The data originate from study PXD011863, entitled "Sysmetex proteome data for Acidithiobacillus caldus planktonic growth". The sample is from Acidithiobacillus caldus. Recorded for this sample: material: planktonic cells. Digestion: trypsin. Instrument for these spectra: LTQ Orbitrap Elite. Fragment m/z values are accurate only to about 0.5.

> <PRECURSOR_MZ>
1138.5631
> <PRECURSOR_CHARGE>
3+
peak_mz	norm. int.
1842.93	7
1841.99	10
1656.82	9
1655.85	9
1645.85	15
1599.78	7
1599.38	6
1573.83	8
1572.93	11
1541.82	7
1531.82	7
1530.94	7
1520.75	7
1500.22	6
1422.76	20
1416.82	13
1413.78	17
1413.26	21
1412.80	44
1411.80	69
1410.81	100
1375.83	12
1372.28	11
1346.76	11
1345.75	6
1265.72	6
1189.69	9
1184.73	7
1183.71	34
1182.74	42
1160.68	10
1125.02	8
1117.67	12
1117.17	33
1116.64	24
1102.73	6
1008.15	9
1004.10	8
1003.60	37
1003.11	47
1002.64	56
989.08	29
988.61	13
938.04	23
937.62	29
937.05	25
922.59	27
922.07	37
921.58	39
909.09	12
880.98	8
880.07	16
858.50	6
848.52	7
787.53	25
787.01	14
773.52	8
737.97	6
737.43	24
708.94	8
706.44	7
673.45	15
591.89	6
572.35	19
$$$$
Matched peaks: -
Leading candidate: no reliable match
Precursor neutral mass: 3412.667 Da